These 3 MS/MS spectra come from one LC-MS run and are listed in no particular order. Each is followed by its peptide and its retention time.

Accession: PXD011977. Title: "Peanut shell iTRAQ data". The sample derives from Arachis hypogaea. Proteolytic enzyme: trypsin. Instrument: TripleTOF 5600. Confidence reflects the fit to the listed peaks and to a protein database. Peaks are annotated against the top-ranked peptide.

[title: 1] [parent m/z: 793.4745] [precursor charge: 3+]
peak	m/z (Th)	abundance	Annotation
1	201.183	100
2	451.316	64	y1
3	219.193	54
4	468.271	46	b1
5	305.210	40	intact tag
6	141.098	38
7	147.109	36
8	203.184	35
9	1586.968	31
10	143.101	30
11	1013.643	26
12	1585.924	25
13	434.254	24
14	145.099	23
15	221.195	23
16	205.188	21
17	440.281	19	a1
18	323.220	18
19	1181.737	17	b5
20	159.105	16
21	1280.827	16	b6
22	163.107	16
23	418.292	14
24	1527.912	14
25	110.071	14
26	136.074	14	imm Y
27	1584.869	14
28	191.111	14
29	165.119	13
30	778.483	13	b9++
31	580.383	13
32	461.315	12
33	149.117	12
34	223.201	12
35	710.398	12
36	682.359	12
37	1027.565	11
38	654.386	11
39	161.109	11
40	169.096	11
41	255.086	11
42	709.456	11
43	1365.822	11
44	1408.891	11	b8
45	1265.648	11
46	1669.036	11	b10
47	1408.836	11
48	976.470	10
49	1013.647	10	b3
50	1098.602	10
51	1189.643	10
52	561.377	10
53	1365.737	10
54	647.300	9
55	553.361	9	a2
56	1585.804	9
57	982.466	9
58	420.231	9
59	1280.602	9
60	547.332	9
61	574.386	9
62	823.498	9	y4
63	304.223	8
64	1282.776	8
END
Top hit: (itraq8)-YLK(itraq8)PAVAGFLMQK(itraq8) (very strong)
Elution time: 33.5 minutes

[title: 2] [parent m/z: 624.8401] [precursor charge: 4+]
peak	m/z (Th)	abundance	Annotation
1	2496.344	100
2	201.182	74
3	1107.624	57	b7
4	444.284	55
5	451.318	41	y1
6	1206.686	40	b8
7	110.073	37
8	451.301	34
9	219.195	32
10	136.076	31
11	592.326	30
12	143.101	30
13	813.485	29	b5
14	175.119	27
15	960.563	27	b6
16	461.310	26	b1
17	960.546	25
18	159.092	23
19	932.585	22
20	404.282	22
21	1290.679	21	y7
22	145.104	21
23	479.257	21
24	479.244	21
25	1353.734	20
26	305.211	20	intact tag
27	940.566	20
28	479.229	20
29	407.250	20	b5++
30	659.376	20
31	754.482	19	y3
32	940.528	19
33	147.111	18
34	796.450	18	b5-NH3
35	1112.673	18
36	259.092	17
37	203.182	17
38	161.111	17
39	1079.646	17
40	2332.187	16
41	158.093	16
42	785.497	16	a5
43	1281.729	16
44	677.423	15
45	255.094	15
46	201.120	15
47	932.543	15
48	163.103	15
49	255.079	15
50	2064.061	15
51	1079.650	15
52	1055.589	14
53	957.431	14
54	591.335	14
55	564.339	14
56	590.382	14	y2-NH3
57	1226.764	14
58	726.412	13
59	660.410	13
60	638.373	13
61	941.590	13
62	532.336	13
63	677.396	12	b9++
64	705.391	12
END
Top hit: (itraq8)-RPPSAFFVFMEEFRK(itraq8) (very strong)
Elution time: 42.7 minutes

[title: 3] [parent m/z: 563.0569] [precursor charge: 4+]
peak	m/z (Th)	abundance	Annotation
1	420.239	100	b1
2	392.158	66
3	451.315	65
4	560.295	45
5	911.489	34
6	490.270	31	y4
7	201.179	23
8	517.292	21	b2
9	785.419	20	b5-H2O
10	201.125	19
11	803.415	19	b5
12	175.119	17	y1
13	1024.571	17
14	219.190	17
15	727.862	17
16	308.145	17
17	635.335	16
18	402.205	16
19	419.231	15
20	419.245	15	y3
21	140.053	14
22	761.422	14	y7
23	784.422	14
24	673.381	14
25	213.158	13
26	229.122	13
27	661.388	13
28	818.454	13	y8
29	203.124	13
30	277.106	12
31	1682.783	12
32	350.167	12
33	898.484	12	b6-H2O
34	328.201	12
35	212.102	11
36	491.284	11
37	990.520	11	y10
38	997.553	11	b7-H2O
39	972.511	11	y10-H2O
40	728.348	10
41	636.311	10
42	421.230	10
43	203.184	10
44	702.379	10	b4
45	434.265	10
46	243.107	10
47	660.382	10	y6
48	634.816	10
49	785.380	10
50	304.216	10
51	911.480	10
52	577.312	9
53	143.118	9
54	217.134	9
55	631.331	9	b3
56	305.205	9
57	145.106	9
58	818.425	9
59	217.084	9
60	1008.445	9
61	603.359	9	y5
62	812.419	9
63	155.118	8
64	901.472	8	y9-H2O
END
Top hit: (itraq8)-DPNATIVMLATGTGIAPFR (very strong)
Elution time: 50.8 minutes